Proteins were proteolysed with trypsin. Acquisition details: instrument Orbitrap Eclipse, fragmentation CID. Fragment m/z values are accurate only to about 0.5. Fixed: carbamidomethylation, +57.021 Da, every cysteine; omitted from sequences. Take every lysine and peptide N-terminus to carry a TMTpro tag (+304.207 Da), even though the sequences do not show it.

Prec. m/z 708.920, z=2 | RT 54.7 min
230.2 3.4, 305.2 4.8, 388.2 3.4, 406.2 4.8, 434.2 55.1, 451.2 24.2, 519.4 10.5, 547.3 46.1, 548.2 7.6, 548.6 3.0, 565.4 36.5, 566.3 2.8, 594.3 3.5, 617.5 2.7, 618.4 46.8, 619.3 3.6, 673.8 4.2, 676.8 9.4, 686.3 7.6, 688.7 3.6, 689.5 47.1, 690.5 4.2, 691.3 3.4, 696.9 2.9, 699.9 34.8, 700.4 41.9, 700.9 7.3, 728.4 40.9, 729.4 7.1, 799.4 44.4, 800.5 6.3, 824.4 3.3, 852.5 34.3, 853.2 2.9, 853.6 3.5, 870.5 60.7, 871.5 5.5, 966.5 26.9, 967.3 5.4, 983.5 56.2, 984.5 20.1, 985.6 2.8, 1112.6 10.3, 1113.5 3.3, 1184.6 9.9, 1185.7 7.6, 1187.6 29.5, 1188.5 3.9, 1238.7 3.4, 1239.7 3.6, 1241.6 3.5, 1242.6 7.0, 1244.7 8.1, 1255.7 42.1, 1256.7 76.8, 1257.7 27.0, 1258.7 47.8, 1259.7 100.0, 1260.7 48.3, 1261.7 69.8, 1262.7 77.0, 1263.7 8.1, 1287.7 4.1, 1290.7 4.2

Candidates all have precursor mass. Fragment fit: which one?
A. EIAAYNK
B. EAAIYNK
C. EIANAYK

Option A: EIAAYNK.

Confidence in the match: 99%
Fragment ions: y1 (451.2); y2 (565.4); y3 (728.4); y4 (799.4); y5 (870.5); y6 (983.5); b1 (434.2); b2 (547.3); b3 (618.4); b4 (689.5); b5 (852.5); b6 (966.5); a1 (406.2); a2 (519.4); precursor-H2O 2+ (699.9); y2 13C (566.3); b3 13C (619.3); b4 13C (690.5); y3 13C (729.4); y4 13C (800.5); y5 13C (871.5); b6 13C (967.3); y6 13C (984.5)